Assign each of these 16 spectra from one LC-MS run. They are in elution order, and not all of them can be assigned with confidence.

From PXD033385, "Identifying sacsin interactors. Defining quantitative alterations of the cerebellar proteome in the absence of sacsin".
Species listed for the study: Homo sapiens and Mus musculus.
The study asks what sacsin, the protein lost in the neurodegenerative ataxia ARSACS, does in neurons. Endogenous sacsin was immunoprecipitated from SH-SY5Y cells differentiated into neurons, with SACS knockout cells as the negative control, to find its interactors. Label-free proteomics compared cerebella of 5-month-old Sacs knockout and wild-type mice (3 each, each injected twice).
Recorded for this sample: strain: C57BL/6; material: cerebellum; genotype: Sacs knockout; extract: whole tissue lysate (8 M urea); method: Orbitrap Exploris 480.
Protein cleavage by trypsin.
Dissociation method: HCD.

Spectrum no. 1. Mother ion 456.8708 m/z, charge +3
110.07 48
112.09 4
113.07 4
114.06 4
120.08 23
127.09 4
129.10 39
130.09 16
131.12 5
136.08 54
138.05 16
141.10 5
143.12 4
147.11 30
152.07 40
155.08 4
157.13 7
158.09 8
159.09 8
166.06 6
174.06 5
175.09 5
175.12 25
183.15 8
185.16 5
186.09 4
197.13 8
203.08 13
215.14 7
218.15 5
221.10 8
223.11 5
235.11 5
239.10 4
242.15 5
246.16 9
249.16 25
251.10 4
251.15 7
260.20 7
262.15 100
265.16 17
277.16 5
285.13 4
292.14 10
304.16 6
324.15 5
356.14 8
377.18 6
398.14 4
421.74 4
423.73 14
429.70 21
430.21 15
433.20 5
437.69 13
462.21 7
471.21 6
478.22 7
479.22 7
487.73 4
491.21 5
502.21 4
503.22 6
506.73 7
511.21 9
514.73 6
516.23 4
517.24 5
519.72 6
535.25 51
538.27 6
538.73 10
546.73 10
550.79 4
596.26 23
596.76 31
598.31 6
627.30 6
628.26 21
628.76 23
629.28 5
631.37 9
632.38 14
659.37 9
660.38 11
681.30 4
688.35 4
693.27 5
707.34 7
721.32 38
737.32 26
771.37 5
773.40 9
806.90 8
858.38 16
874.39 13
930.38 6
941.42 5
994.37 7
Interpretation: IYAM(diox)HWGTDSR, strong, 90%
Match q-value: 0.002
Peaks accounted for: imm. H 110.07; imm. R-17 112.09; imm. Y 136.08; y1-17 158.09; imm. W 159.09; y1 175.12; a2 249.16; y2 262.15; b2 277.16; y3 377.18; y7^2 429.70; y4 478.22; y5 535.25; y9^2 546.73; y10^2 628.26; y10^2 M+1 628.76; y6 721.32; y7 858.38

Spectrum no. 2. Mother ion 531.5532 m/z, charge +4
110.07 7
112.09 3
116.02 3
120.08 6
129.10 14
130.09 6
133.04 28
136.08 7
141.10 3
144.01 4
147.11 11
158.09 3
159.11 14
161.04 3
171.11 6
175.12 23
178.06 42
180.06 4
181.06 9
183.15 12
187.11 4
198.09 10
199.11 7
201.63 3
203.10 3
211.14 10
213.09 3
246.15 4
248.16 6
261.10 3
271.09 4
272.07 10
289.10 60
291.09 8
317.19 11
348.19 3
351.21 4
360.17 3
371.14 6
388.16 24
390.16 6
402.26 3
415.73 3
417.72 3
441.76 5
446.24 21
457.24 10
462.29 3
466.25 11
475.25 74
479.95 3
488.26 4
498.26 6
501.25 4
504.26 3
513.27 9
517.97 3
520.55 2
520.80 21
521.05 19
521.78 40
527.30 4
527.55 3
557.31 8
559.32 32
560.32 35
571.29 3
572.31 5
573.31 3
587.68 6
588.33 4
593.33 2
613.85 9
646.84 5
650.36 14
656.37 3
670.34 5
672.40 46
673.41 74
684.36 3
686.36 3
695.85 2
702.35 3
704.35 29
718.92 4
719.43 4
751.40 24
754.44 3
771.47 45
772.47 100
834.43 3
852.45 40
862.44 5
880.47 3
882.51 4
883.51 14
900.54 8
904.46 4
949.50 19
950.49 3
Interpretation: (carb)-YRPRAPIIAVTRNPQTAR, weak, 60%
Peaks accounted for: imm. R-17 112.09; imm. Y 136.08; y1-17 158.09; y1 175.12; y2 246.15; y9^3 348.19; y4-18 457.24; y4 475.25; b12^3 479.95; b13^3 517.97; prec-17^4 527.30; prec-17^4 M+1 527.55; y10^2 557.31; y5 572.31; y16^3 587.68; y11^2 613.85; b17^3 650.36; b5-17 670.34; y6 686.36; y13^2 718.92; b12^2 719.43; y14^2 754.44; b7-17 880.47

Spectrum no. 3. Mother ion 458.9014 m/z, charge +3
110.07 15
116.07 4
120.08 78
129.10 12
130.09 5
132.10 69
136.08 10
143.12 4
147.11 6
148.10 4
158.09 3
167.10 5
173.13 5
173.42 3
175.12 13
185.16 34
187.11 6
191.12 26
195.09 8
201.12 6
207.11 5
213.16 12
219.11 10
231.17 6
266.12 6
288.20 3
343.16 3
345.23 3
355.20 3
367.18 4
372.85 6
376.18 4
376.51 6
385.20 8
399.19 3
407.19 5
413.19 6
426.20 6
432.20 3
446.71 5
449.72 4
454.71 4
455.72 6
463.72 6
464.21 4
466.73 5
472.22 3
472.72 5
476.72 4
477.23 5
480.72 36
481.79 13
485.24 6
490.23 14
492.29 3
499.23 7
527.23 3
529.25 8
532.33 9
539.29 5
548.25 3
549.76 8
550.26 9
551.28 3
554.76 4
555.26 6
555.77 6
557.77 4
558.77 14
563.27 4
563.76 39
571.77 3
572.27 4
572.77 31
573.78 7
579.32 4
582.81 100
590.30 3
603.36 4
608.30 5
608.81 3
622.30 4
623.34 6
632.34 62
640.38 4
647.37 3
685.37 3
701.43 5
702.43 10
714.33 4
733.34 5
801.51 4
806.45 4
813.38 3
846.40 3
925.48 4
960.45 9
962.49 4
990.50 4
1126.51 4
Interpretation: no confident match

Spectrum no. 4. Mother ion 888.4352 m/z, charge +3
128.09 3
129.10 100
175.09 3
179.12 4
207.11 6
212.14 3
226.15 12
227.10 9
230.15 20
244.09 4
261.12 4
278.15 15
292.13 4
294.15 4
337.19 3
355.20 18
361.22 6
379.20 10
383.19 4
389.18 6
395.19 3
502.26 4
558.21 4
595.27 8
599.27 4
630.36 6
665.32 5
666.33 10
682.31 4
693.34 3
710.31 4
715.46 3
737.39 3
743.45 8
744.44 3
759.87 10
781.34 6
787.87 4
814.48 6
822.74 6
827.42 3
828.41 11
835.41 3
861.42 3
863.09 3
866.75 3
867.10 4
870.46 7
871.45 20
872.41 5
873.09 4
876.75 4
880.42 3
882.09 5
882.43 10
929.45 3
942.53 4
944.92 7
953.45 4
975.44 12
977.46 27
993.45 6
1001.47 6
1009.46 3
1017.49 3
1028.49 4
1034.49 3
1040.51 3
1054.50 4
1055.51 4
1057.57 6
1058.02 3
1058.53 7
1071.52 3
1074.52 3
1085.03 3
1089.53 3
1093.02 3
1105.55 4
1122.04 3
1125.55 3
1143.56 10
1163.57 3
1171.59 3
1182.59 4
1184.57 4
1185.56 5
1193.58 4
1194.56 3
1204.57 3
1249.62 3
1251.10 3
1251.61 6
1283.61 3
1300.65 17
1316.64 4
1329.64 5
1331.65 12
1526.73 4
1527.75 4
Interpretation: KPYQLIAQDNEP(ox)EKP(ox)VADSETKM, moderate, 75%
Peaks accounted for: b2 226.15; y2-17 261.12; y2 278.15; a3 361.22; y3 379.20; internal PYQL 502.26; y5 595.27; b5 630.36; y6 710.31; b6 743.45; y7 781.34; b7 814.48; b14-17^2 827.42; y8 880.42; prec-18^3 882.43; b8 942.53; y9-18 975.44; y9 993.45; b9 1057.57; b10 1171.59; b21-18^2 1184.57; b21^2 1193.58; b11-17 1283.61; b11 1300.65

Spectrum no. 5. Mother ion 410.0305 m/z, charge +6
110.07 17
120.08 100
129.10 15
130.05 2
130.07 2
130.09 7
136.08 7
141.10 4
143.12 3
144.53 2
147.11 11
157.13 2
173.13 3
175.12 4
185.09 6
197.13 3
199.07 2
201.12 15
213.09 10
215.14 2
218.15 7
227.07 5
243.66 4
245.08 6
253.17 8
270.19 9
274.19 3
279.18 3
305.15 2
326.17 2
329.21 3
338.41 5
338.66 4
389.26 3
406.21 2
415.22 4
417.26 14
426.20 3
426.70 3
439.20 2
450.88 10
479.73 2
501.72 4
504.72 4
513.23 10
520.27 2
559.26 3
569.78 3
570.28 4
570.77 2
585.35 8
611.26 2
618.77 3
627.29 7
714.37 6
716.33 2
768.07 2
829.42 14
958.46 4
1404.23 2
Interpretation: LRFPAEDEFPDLSSHNNHMAK, strong, 90%
Peaks accounted for: imm. H 110.07; imm. F 120.08; y1-18 129.10; y1-17 130.09; y1 147.11; internal PD-28 185.09; y2-17 201.12; internal PD 213.09; y2 218.15; internal ED-18 227.07; internal ED 245.08; b2-17 253.17; b2 270.19; internal PDL 326.17; a3 389.26; b7-18^2 406.21; b7^2 415.22; b3 417.26; y7^2 426.20; y12^3 450.88; b8^2 479.73; y9-17^2 504.72; y9^2 513.23; y10^2 569.78; y10^2 M+1 570.28; b5 585.35; y11-17^2 618.77; y11^2 627.29; b7 829.42; b8 958.46

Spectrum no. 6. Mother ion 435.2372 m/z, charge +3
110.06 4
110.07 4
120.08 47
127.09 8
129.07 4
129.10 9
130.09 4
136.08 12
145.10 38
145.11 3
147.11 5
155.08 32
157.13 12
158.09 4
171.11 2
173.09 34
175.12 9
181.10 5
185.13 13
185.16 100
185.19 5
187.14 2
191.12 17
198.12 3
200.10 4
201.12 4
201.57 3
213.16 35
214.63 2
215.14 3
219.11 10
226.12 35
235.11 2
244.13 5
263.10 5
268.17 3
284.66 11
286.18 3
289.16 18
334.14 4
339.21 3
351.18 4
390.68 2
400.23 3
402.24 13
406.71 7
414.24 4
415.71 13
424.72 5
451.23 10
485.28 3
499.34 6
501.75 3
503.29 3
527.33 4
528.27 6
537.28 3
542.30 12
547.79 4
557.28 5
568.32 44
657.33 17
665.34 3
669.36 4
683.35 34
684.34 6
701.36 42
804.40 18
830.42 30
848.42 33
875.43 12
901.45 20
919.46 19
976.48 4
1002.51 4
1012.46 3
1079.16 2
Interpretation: VLATAFDT(-h2o)TLGGR, weak, 50%; else VLATAFDTT(-h2o)LGGR, very weak, 25%; else VLATAFD(-h2o)TTLGGR, very weak, 15%
Peaks accounted for (first sequence): imm. F 120.08; internal AT-28 145.10; internal AT-18 155.08; y1-17 158.09; internal LG 171.11; internal AT 173.09; y1 175.12; a2 185.16; internal TL-28 187.14; internal AF-28 191.12; b2 213.16; internal TL 215.14; internal AF 219.11; internal ATA-18 226.12; internal FD-28 235.11; internal ATA 244.13; internal FD 263.10; internal LAT-18 268.17; y6-18^2 284.66; internal LAT 286.18; y3 289.16; internal AFD 334.14; y7^2 351.18; y4 402.24; y8-18^2 415.71; y8^2 424.72; y9-18^2 451.23; y5-18 485.28; y10-18^2 501.75; y5 503.29; y11-18^2 537.28; y6-18 568.32; y7-18 683.35; y7 701.36; y8-18 830.42; y8 848.42; y9-18 901.45; y9 919.46

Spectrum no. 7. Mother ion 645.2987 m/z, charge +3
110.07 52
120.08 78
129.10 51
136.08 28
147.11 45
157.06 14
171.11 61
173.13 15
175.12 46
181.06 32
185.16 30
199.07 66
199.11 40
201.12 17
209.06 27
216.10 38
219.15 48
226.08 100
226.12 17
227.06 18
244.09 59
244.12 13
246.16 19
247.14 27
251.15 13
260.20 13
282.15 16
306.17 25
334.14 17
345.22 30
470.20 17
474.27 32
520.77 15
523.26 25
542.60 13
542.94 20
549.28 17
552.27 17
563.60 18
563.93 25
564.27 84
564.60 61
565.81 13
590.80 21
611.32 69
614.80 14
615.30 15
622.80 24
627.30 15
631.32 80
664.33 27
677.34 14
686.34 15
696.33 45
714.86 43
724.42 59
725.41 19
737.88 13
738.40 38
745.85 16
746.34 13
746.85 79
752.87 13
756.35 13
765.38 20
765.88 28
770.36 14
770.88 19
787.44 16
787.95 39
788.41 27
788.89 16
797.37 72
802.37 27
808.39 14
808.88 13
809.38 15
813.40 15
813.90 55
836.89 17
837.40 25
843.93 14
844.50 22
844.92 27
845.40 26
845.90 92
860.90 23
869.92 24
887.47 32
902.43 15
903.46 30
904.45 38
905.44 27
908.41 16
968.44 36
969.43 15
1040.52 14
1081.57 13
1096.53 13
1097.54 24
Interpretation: ENPTTFM(ox)GH(ox)YLHEVAR, moderate, 75%
Peaks accounted for: imm. H 110.07; imm. F 120.08; imm. Y 136.08; y1 175.12; a2 216.10; b2-18 226.08; b2-17 227.06; b2 244.09; y2 246.16; y5^2 306.17; y3 345.22; y4 474.27; y8^2 520.77; y9^2 549.28; y14^3 564.27; y10-64^2 590.80; y5 611.32; y10^2 622.80; y11-64^2 664.33; y11^2 696.33; y12-64^2 714.86; y6 724.42; y12^2 746.85; y13-64^2 765.38; y13-64^2 M+1 765.88; y13^2 797.37; y14-64^2 813.90; y14-18^2 836.89; y14-17^2 837.40; y14^2 845.90; y7 887.47; y8 1040.52; y9 1097.54

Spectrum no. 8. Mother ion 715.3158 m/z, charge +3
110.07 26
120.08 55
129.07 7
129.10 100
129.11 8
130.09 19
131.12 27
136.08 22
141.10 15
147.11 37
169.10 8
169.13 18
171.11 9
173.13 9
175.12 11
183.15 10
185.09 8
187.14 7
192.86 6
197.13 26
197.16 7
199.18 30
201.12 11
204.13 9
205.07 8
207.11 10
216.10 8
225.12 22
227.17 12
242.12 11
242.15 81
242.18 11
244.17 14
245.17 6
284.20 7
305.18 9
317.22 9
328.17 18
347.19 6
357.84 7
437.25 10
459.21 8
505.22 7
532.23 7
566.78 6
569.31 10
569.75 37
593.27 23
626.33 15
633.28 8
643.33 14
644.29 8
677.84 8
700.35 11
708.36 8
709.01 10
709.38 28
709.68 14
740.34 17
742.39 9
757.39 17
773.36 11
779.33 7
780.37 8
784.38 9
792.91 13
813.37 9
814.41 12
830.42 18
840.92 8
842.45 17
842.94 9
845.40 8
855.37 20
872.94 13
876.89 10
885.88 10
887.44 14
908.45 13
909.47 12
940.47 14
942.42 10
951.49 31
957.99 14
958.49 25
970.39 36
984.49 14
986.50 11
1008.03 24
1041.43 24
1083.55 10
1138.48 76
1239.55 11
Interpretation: LQMPVMGM(ox)TPADDFC(cam)QGTK via the M+1 peak, moderate, 80%; else LQMPVM(ox)GMTPADDFC(cam)QGTK via the M+1 peak, very weak, 20%
Peaks accounted for (first sequence): imm. F 120.08; y1-18 129.10; y1-17 130.09; y1 147.11; b2-17 225.12; b2 242.15; y3 305.18; internal MPV 328.17; internal MPVM 459.21; internal PVMGM(ox) 532.23; b5 569.31; y10^2 569.75; y5 593.27; internal PVMGM(ox)T 633.28; b6 700.35; y6 740.34; b7 757.39; y7 855.37; y16-18^2 876.89; y16^2 885.88; y8 970.39; y9 1041.43; y10 1138.48; y11 1239.55

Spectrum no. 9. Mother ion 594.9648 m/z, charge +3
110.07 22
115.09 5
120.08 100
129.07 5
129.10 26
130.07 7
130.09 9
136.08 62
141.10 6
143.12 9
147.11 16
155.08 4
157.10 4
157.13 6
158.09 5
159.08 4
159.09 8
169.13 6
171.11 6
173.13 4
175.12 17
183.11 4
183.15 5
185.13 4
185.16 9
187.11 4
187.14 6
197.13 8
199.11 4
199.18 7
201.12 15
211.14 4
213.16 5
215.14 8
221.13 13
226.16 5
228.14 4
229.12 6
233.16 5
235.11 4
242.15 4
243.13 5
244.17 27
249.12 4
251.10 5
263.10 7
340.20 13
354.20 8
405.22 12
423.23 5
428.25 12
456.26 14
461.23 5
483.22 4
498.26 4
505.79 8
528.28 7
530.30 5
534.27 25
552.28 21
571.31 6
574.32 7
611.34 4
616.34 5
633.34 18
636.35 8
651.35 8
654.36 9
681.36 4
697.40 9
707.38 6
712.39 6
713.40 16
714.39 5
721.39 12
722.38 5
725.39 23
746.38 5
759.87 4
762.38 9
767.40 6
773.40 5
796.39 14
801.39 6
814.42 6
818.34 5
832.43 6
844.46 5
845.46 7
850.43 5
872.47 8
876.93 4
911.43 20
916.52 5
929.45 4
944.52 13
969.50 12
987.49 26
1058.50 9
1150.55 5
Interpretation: unidentified

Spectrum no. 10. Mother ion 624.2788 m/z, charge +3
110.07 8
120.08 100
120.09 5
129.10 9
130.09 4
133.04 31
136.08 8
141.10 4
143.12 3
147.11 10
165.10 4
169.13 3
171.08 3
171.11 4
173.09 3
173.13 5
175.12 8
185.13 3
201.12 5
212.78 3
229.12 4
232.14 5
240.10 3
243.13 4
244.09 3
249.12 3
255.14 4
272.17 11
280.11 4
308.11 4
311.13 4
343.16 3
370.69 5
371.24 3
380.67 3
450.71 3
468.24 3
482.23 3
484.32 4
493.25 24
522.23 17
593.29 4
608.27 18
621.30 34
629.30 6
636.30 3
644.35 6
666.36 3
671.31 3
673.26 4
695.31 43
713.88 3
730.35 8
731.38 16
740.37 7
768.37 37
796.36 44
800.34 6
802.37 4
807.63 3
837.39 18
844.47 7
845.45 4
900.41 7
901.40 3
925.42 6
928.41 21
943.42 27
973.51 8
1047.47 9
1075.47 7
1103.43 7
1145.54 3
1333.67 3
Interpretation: SRYDVFC(cam)FTSN(deam)FNGR, strong, 95%
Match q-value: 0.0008
Peaks accounted for: imm. F 120.08; imm. C(cam) 133.04; imm. Y 136.08; y1 175.12; y2 232.14; internal FT 249.12; internal FC(cam)-28 280.11; internal FC(cam) 308.11; y4 493.25; b4 522.23; y5 608.27; b5 621.30; y6 695.31; a6 740.37; b6 768.37; y7 796.36; a7 900.41; y8-18 925.42; b7 928.41; y8 943.42; a8 1047.47; b8 1075.47

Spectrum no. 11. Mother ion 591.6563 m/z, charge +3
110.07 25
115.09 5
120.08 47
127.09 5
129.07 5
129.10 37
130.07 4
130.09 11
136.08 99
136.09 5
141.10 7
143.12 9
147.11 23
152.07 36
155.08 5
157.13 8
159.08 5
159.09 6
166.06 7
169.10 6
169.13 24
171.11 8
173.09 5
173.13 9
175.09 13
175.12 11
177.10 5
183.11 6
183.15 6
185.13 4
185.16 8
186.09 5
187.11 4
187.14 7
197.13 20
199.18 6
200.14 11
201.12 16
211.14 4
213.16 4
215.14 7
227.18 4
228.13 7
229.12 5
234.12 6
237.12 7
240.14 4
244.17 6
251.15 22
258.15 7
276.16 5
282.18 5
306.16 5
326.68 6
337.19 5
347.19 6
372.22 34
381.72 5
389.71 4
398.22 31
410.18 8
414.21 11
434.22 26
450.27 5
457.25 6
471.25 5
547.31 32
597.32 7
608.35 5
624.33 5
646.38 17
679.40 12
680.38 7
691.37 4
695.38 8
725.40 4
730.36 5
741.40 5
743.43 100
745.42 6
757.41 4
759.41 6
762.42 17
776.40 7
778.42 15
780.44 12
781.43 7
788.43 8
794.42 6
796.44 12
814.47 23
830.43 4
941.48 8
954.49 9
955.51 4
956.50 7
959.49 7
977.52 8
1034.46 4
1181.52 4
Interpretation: IHFP(ox)LATYAPVISAEK, very weak, 35%
Peaks accounted for: imm. H 110.07; imm. F 120.08; y1-18 129.10; y2-17^2 130.07; y1-17 130.09; imm. Y 136.08; internal AP-28 141.10; y1 147.11; internal AT-18 155.08; internal LA-28 157.13; internal SA 159.08; internal AP 169.10; internal PV-28 169.13; internal AT 173.09; internal IS-28 173.13; internal IS-18 183.11; internal LA 185.13; internal VI-28 185.16; internal PV 197.13; internal IS 201.12; internal VI 213.16; b2 251.15; y2-18 258.15; y2 276.16; y3 347.19; y7^2 372.22; b7-18^2 389.71; b3 398.22; y4 434.22; b8-18^2 471.25; y5 547.31; internal PVISAE 597.32; y6 646.38; b6 695.38; y7 743.43; b7-18 778.42; b7 796.44; y8 814.47; y15^2 830.43; b8-18 941.48; b8 959.49; y9 977.52

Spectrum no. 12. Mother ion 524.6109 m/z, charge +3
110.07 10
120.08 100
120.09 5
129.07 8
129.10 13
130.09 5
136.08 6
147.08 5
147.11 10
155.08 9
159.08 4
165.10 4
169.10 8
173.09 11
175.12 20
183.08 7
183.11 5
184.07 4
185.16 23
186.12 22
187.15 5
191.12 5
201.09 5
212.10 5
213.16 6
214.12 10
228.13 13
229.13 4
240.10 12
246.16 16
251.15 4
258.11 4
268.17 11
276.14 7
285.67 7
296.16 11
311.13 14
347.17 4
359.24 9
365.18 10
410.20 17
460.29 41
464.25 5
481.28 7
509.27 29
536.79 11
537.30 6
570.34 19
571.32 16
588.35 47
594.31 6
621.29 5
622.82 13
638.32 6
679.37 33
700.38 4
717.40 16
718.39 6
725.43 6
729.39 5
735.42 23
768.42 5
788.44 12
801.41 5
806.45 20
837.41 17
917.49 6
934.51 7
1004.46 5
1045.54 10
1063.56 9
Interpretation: (pyro)-EAINVEQAFQTIAR, moderate, 70%
Peaks accounted for: imm. F 120.08; a2 155.08; y1 175.12; b2 183.08; internal NV-28 186.12; internal NV 214.12; internal IN 228.13; y2-17 229.13; internal EQ-18 240.10; y2 246.16; internal EQ 258.11; a3 268.17; internal FQ 276.14; y5-18^2 285.67; b3 296.16; internal QAF 347.17; y3 359.24; b4 410.20; y4 460.29; a5 481.28; b5 509.27; y5-18 570.34; y5-17 571.32; y5 588.35; b6-17 621.29; b6 638.32; y6-18 717.40; y6-17 718.39; y6 735.42; y7-18 788.44; y7 806.45; b8 837.41; y8-17 917.49; y8 934.51; y9-18 1045.54; y9 1063.56

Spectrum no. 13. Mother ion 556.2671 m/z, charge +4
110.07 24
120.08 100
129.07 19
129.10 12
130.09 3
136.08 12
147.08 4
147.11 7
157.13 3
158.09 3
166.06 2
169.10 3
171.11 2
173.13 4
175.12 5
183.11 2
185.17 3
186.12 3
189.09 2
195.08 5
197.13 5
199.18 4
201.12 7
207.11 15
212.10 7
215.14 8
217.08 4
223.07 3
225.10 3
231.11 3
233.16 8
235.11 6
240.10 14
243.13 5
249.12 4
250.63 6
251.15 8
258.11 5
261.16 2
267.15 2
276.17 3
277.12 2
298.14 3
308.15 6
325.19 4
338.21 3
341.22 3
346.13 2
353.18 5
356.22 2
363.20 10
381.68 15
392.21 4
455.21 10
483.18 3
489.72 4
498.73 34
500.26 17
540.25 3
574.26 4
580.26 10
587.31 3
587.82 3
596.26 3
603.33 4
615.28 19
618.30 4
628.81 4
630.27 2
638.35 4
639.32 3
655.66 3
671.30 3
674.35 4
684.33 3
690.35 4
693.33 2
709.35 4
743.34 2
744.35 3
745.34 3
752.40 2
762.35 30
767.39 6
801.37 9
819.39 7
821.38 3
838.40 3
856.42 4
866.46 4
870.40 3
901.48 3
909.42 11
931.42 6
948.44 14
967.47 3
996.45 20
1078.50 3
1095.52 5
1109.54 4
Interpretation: Q(deam)QILHSEEFLSFFDHSTR, strong, 95%
Peaks accounted for: imm. H 110.07; imm. F 120.08; y1-17 158.09; internal LS-28 173.13; y1 175.12; internal LS-18 183.11; internal ST 189.09; internal LS 201.12; internal SF-28 207.11; internal SE 217.08; internal HS 225.10; internal FL-28 233.16; internal SF 235.11; b2-18 240.10; internal EF-28 249.12; y4^2 250.63; internal LH 251.15; b2 258.11; internal FL 261.16; y2 276.17; internal EF 277.12; y5^2 308.15; internal SEE 346.13; b3-18 353.18; y3 363.20; y6^2 381.68; y7^2 455.21; y8-18^2 489.72; y8^2 498.73; y4 500.26; y14^3 580.26; b5-18 603.33; y5 615.28; y10^2 628.81; y16^3 655.66; y11-18^2 684.33; b6-18 690.35; y11^2 693.33; y6-18 744.35; y6 762.35; y13^2 801.37; b7-18 819.39; y7 909.42; b8-18 948.44; y8 996.45; b9-18 1095.52; y9 1109.54

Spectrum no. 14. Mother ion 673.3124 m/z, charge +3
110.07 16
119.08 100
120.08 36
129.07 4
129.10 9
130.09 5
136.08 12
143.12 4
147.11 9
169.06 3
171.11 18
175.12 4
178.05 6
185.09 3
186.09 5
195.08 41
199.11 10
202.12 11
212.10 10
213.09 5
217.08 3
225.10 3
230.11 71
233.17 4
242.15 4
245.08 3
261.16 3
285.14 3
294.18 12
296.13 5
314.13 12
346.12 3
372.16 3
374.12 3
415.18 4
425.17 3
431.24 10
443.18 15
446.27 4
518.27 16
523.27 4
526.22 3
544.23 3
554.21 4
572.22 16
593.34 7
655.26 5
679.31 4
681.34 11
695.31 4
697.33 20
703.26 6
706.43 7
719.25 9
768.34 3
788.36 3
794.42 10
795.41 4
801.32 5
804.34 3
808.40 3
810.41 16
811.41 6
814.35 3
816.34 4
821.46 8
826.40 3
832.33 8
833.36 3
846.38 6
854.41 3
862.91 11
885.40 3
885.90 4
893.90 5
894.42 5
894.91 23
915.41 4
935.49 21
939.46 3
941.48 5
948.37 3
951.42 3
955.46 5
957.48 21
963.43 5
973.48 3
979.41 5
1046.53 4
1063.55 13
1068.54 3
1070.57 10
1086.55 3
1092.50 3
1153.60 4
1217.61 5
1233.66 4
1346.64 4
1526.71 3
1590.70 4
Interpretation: no peptide assigned

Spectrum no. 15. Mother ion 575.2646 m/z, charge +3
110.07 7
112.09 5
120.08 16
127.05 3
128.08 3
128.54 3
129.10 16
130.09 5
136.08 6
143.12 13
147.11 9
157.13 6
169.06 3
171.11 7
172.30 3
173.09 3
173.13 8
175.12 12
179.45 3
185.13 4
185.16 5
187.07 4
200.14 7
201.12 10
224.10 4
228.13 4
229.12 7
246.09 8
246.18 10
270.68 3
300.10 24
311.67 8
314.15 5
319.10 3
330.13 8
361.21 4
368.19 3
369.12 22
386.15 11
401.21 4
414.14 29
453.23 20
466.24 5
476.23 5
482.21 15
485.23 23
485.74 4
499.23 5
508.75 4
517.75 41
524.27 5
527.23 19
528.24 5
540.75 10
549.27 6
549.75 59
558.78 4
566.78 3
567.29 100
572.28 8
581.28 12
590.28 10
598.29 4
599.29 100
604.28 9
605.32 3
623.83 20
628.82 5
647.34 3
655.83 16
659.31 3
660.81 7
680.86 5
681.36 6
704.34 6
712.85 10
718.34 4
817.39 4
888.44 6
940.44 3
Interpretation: (pyro)-EGMNIVEAM(ox)ERFGSR, moderate, 75%
Peaks accounted for: imm. R-17 112.09; imm. F 120.08; b2 169.06; y1 175.12; b3 300.10; y5^2 311.67; a4 386.15; b4 414.14; y8-64^2 453.23; y4 466.24; y8-18^2 476.23; y8^2 485.23; a5 499.23; y9-64^2 517.75; b5 527.23; y9-18^2 540.75; y9^2 549.75; y10-64^2 567.29; y10-18^2 590.28; y10^2 599.29; y5-17 605.32; y11-64^2 623.83; y11^2 655.83; y12-17^2 704.34; y12^2 712.85

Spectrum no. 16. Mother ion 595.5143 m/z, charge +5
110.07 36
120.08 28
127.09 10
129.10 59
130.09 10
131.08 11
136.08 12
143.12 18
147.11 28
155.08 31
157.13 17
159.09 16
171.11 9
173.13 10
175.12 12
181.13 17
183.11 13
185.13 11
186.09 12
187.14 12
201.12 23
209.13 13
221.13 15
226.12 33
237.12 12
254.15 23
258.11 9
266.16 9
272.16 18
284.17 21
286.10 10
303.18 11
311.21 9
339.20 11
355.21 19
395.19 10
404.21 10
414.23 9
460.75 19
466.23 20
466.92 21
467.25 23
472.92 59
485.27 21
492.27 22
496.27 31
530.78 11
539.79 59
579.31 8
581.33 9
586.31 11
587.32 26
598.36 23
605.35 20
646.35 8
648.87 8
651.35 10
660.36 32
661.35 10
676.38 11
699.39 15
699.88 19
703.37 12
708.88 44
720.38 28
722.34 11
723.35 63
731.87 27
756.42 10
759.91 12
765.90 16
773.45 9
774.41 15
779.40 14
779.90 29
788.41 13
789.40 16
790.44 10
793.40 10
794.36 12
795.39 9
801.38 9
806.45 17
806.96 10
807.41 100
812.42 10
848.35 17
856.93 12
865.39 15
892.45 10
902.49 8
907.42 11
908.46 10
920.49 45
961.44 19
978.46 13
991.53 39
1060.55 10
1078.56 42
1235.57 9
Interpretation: unknown